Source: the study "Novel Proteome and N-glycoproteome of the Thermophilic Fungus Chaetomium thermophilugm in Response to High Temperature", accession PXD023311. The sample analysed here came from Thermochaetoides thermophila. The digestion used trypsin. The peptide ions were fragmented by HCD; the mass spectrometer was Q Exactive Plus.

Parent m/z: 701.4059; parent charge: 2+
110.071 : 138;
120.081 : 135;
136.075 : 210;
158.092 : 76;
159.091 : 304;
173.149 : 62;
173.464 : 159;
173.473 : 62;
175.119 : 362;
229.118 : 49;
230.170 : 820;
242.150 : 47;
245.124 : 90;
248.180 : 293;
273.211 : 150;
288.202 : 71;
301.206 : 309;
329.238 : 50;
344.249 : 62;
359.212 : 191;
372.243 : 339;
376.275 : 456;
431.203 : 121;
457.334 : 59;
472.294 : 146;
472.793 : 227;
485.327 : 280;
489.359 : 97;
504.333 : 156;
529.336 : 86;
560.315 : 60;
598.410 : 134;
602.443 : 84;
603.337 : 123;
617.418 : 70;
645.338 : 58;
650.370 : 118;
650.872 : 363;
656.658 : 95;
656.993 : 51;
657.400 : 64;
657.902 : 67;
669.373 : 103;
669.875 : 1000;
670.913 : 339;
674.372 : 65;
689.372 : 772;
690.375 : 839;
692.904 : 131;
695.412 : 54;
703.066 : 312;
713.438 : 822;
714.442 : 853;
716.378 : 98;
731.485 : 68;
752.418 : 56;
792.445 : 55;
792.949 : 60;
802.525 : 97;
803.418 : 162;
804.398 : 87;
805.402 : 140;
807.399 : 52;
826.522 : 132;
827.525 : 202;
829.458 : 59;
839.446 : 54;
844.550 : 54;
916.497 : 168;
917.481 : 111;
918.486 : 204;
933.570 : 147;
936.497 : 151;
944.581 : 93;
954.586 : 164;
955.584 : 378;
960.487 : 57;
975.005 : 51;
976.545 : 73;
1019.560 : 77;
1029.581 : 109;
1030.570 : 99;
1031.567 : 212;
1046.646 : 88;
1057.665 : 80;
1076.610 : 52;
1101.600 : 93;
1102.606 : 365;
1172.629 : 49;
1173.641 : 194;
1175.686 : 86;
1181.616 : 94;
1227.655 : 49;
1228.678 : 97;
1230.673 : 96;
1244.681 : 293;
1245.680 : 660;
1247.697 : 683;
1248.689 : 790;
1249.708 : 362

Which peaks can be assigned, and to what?
- y1 +R, 175.119
- y5, 689.372
- y6 +D, 804.398
- y7 +L, 917.481
- y8 +I, 1030.570
- y9 +A, 1101.600
- b1 +(tmt)-A, 301.206
- b2 +A, 372.243
- b3 +I, 485.327
- b4 +L, 598.410
- b5 +D, 713.438
- b6 +L, 826.522
- b7 +Q, 954.586
- y1-NH3, 158.092
- y2-NH3, 245.124
- y3-NH3, 431.203
- a1, 273.211
- a2, 344.249
- a3, 457.334
- imm W, 159.091
- tag ion, 230.170

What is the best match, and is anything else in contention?
(tmt)-AAILDLQWSR
Probability correct: 0.99
Runners-up: n/a